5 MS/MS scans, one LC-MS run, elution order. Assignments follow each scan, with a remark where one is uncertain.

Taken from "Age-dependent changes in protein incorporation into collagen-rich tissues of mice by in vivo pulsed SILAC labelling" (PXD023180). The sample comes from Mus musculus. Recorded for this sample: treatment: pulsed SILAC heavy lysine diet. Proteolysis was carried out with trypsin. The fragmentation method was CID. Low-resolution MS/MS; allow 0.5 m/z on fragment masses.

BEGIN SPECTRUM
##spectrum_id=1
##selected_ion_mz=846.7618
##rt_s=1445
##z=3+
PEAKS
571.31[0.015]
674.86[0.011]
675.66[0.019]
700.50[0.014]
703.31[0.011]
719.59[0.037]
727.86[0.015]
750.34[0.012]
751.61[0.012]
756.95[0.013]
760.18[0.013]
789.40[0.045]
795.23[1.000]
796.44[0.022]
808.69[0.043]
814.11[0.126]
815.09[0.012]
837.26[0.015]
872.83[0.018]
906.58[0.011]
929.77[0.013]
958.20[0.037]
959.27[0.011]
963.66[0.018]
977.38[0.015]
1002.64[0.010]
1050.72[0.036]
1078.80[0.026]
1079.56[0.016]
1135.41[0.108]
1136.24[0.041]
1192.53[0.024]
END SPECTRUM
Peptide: VGP(ox)P(ox)GPSGNAGPP(ox)GPP(ox)GPVGKEGGKGPR (unlikely, 25%) or VGPP(ox)GP(ox)SGNAGPP(ox)GPP(ox)GPVGKEGGKGPR (unlikely, 5%)
These differ only in where the modification sits.
Measured neutral mass: 2537.264 Da
Labelled peaks, taking the likeliest candidate: y17 2+ at 808.69 | y21 2+ at 958.20 | y24 2+ at 1078.80 | y24 3+ at 719.59 | y25 2+ at 1135.41 | y27 3+ at 814.11 | b9 at 795.23

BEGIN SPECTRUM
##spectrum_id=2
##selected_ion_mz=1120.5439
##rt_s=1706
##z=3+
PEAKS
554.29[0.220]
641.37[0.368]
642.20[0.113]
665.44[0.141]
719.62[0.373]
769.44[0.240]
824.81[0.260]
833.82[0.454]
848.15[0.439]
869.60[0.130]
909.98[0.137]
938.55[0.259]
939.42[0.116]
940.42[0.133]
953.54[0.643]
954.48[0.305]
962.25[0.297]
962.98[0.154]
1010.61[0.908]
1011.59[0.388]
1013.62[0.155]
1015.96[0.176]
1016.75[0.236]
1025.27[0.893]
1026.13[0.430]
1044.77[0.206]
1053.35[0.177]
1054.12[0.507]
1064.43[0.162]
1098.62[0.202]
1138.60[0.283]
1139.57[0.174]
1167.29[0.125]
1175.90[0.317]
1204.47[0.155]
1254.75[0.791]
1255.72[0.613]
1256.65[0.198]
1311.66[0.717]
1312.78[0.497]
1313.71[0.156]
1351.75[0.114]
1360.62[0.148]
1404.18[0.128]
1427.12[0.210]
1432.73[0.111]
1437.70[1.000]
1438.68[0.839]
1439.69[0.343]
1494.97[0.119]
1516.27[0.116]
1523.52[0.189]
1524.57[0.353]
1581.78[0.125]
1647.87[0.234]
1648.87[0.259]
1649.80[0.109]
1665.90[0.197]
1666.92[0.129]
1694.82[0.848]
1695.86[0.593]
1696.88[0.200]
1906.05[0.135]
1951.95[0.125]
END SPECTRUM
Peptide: none found
Measured neutral mass: 3358.610 Da

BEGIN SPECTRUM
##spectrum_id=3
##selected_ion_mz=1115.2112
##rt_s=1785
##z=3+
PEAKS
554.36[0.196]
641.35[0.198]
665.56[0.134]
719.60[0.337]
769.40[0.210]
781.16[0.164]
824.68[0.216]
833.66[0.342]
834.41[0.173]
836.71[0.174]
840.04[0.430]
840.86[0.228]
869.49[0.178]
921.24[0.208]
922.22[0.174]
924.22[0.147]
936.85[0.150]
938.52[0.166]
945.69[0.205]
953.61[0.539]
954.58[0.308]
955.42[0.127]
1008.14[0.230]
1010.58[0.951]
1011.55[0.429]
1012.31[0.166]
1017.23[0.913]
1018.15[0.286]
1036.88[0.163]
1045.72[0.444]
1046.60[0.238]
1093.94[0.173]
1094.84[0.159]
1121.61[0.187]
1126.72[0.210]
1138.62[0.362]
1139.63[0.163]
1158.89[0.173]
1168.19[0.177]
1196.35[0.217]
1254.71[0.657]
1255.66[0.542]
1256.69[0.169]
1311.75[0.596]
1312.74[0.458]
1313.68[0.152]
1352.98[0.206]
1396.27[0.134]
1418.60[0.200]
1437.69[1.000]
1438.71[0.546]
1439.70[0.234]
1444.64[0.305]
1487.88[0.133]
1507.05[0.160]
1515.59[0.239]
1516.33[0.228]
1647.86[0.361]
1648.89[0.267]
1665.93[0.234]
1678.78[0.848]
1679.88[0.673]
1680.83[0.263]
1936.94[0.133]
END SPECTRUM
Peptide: unassigned
Measured neutral mass: 3342.612 Da

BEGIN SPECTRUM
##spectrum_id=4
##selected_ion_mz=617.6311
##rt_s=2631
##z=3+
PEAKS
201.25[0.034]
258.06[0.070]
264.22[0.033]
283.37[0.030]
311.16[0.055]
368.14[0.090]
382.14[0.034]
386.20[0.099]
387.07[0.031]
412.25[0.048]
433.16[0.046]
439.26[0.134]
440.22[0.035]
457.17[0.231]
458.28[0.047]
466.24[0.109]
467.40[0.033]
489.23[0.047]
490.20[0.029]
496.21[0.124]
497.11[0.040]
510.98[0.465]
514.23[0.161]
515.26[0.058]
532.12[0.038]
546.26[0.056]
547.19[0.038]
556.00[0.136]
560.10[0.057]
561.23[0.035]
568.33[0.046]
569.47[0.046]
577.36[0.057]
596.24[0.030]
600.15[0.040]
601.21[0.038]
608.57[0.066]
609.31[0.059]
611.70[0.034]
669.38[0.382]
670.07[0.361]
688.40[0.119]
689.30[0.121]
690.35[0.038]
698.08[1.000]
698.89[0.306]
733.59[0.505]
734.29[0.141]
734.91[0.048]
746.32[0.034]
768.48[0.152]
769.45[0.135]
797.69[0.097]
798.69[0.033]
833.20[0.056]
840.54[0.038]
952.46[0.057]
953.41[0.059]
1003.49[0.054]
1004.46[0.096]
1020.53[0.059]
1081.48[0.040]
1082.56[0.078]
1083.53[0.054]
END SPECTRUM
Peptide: GEAGAAGPSGPAGPRGSP(ox)GER (unlikely, 35%) or GEAGAAGP(ox)SGPAGPRGSPGER (unlikely, 5%)
These differ only in where the modification sits.
Measured neutral mass: 1849.871 Da
Labelled peaks, taking the likeliest candidate: y12 2+ at 577.36 | y14 2+ at 669.38 | y15 2+ at 698.08 | y16 2+ at 733.59 | y18 2+ at 797.69 | y19 3+ at 556.00 | b3 at 258.06 | b5 at 386.20 | b6 at 457.17 | b7 at 514.23 | b5-H2O at 368.14 | b6-H2O at 439.26 | b7-H2O at 496.21 | b5 isotope at 387.07 | b6-H2O isotope at 440.22 | b6 isotope at 458.28 | b7-H2O isotope at 497.11 | b7 isotope at 515.26

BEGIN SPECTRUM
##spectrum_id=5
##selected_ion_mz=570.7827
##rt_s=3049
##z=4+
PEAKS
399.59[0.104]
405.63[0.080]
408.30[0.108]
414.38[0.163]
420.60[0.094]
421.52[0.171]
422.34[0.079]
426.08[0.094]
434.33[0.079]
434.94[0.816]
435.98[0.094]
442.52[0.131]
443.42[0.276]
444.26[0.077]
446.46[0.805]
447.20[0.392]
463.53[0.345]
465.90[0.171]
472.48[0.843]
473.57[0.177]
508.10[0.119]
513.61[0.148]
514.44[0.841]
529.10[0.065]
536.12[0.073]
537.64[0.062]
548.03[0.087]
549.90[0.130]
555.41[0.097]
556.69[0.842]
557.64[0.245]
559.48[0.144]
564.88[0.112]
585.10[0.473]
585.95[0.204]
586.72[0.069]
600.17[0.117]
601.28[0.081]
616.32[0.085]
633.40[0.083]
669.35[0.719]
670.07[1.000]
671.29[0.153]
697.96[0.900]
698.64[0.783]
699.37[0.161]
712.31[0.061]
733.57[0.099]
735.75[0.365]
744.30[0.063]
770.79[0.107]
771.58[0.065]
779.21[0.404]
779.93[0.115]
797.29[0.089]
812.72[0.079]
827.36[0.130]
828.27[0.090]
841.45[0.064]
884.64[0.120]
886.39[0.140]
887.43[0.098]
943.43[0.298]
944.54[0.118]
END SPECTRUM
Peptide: RGSP(ox)GEAGSAGPAGPP(ox)GLRGSP(ox)GSR (possible, 40%)
Measured neutral mass: 2279.102 Da
Labelled peaks: y14 2+ at 669.35 | y15 2+ at 697.96 | y16 2+ at 733.57 | b6 at 600.17 | b10 at 886.39 | b11 at 943.43 | b11 2+ at 472.48 | b15 2+ at 633.40 | b13 2+ or y11 2+ at 556.69 | b14 2+ or y12 2+ at 585.10 | b10 isotope at 887.43 | b11 isotope at 944.54